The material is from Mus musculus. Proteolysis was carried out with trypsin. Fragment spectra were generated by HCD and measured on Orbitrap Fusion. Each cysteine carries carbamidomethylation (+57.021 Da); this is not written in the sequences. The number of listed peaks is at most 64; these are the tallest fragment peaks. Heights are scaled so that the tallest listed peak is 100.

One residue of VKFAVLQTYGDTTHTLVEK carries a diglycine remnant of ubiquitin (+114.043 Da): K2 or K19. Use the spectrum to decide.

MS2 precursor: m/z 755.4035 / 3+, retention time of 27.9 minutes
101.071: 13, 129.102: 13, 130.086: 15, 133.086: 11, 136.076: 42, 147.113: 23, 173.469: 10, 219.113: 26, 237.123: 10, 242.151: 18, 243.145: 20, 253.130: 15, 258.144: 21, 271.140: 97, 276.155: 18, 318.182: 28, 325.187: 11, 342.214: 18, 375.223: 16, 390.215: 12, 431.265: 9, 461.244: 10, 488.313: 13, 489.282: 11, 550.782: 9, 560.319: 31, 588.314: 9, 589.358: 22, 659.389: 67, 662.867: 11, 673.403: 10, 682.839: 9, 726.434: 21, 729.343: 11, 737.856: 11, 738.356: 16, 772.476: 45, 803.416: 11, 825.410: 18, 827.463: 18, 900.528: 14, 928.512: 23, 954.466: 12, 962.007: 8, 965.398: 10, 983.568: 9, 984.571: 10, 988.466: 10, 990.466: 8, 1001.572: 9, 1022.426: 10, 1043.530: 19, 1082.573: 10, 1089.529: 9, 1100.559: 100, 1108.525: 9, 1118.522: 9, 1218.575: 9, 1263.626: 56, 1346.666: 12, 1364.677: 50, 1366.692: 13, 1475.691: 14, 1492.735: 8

Result: site K2, VK[+114.0429]FAVLQTYGDTTHTLVEK. Agreement with b5 at 659.389, y10 at 1100.559 and y11 at 1263.626 is found for K2 but not for K19.

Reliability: 99%
Annotation:
1100.559  y10
659.389  b5
1263.626  y11
1364.677  y12
772.476  b6
136.076  imm. Y
560.319  b4
318.182  FAV internal
219.113  FA internal
928.512  y8
147.113  y1
589.358  y5
258.144  y2-H2O
1043.530  y9
242.151  LQ internal
342.214  b2
827.463  y7
276.155  y2
738.356  y13-NH3^2
375.223  y3
130.086  y1-NH3
900.528  b7
1475.691  y13-NH3
101.071  imm. Q
129.102  y1-H2O
488.313  y4
390.215  K[+114.0429]F internal
1346.666  y12-H2O
325.187  b2-NH3
489.282  b3
737.856  y13-H2O^2
803.416  y14^2
984.571  b8-H2O 13C
1001.572  b8
983.568  b8-H2O
550.782  y10^2
682.839  y12^2
431.265  FAVL internal
1492.735  y13
962.007  y17^2